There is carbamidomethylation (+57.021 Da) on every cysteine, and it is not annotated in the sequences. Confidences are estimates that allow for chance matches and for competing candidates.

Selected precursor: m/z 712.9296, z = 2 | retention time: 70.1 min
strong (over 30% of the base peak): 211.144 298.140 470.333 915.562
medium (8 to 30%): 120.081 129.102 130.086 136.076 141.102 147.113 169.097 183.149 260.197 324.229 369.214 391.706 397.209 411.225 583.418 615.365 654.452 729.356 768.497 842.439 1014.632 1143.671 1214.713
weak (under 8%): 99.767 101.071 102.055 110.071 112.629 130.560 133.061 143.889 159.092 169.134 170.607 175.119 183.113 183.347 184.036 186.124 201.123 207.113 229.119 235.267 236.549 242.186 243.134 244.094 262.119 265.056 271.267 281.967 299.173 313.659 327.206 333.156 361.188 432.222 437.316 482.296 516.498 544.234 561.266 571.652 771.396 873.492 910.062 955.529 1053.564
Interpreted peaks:
mz,ion
147.113,y1 +K
260.197,y2 +I
470.333,y4 +PL
583.418,y5 +L
654.452,y6 +A
768.497,y7 +N
915.562,y8 +F
1014.632,y9 +V
1143.671,y10 +E
1214.713,y11 +A
211.144,b2 +IP
411.225,b4 +AE
771.396,b7 +VFN
842.439,b8 +A
955.529,b9 +L
129.102,y1-H2O
130.086,y1-NH3
242.186,y2-H2O
183.149,a2
141.102,internal-PA-CO
169.097,internal-PA
201.123,internal-EV-CO
229.119,internal-EV
262.119,internal-FN
298.140,internal-PAE
299.173,internal-NAL
324.229,internal-LPL
333.156,internal-FNA
361.188,internal-VFN
397.209,internal-PAEV
432.222,internal-VFNA
102.055,Imm-E
120.081,Imm-F
Possible identities:
#1 IPAEVFNALPLIK - 99%
Mods: none
Elemental formula: C69H113N15O17
Theoretical neutral mass: 1423.8439 Da
Error: +0.5 ppm
Cleavages seen: 10 of 12
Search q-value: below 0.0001
Protein: phosphoinositide 5-phosphatase (A0A5K4F882)
Protein positions: 1062-1074
Residues the ladder does not order: I1-P2, P10-L11

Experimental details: The biological material was derived from Schistosoma mansoni. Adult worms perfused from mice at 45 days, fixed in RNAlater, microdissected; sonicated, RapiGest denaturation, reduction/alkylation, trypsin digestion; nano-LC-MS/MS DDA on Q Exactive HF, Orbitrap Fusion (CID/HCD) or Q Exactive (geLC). Conditions of this sample: material: esophageal fragment; time: adult, 45 days after mouse infection. Proteolysis was carried out with trypsin.